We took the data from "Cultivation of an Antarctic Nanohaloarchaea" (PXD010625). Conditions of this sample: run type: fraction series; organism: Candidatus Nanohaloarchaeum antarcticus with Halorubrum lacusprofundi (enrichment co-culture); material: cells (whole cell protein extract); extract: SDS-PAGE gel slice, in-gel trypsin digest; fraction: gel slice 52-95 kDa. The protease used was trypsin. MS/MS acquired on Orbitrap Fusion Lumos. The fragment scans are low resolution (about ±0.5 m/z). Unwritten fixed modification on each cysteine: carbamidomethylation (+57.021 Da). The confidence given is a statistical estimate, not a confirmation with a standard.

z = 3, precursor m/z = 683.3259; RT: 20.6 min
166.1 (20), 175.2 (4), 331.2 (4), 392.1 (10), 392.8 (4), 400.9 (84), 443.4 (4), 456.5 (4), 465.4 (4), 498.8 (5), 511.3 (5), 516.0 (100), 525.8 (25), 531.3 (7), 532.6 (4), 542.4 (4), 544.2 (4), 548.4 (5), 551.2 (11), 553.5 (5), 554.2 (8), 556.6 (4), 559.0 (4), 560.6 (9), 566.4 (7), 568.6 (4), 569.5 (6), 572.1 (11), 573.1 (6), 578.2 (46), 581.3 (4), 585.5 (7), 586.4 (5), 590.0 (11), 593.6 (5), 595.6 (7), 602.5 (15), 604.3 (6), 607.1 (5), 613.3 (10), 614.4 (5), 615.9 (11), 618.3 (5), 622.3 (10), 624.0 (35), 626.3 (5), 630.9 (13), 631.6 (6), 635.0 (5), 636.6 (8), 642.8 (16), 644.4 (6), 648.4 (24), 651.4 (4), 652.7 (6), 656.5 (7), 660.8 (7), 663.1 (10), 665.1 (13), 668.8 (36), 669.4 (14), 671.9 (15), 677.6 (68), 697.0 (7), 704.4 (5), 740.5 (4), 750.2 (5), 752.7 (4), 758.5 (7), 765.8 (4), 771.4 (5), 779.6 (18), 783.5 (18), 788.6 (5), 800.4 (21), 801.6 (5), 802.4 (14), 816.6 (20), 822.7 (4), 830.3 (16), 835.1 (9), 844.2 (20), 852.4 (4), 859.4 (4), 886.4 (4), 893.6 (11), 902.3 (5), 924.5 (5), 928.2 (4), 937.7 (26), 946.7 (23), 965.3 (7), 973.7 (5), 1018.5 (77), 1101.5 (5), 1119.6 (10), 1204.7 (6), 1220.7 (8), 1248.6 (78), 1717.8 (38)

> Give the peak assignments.
y1: 175.2
y2: 331.2
y2(2+): 166.1
y5: 602.5
y7: 800.4
y7(2+): 400.9
y8(2+): 465.4
y9(2+): 516.0
y11(2+): 624.0
y14(3+): 525.8
y15(2+): 852.4
y17(3+): 630.9
b8: 802.4
b10: 1018.5
b11: 1119.6
b11(2+): 560.6
b12: 1248.6
b17: 1717.8
b17(2+): 859.4
b18(2+): 937.7
y5-NH3: 585.5
y7-NH3: 783.5
b7-H2O: 669.4
b11-H2O: 1101.5
b11-H2O(2+): 551.2
precursor-H2O(3+): 677.6
y7+i: 801.6

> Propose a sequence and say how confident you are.
TGSVEGRDTDTEPTAAERR
Estimated confidence: 99%